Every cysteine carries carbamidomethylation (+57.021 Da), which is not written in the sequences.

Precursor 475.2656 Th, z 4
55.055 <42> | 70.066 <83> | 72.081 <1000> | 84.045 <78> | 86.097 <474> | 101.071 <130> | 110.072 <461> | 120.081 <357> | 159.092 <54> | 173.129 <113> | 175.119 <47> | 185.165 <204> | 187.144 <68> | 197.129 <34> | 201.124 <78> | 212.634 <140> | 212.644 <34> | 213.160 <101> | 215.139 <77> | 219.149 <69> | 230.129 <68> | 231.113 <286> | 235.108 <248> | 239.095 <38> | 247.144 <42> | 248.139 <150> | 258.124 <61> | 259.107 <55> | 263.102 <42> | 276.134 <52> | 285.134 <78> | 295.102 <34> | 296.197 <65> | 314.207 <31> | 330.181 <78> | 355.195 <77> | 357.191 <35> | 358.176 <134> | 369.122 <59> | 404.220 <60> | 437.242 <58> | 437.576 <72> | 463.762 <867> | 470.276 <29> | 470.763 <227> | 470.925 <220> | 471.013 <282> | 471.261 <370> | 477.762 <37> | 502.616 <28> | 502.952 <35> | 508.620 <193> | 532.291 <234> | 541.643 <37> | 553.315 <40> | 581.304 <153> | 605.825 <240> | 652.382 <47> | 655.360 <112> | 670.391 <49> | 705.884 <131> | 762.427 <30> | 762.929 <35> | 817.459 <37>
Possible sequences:
* QFVLTVFHPTRPNVSR	confident, 99%
PTMs: none
Elemental formula: C87H136N26O22
Precursor mass error: +0.5 ppm
Backbone bonds with an ion: 8 of 15
Observed mass: 1897.033 Da
Residues whose order the peaks leave open: Q1-F2, P9-S15
Assignments: {"imm P": 70.07, "imm V": 72.08, "imm Q-NH3": 84.05, "imm L/I": 86.10, "a1": 101.07, "imm H": 110.07, "imm F": 120.08, "int. TV-CO": 173.13, "y1": 175.12, "int. VL-CO": 185.17, "int. LT-CO": 187.14, "int. LT-H2O": 197.13, "int. TV": 201.12, "int. VL": 213.16, "int. LT": 215.14, "int. FV-CO": 219.15, "int. FV": 247.14, "a2": 248.14, "b2-H2O": 258.12, "b2-NH3": 259.11, "b2": 276.13, "int. FH": 285.13, "int. VLT-H2O": 296.20, "int. VLT": 314.21, "y9(3+)": 355.20, "b3-H2O": 357.19, "b3-NH3": 358.18, "y10(3+)": 404.22, "y11(3+)": 437.24, "y11(3+) 13C": 437.58, "y8(2+)": 463.76, "b4-H2O": 470.28, "parent-H2O(4+)": 470.76, "y12(3+)": 470.93, "parent-NH3(4+)": 471.01, "b4-NH3": 471.26, "b8-H2O(2+)": 477.76, "y13(3+)": 508.62, "y9(2+)": 532.29, "y14(3+)": 541.64, "y10(2+)": 605.83, "y11(2+)": 655.36, "b6-H2O": 670.39, "y12(2+)": 705.88, "y13(2+)": 762.43, "y13(2+) 13C": 762.93, "b7-H2O": 817.46}

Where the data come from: Sample origin: Cryptococcus neoformans VNI. Experimental condition: strain: clinical isolate 2807 (VNI); material: cytoplasmic protein extract of yeast cells; medium: minimal medium. The enzyme used for digestion was trypsin. These spectra were measured on Q Exactive HF.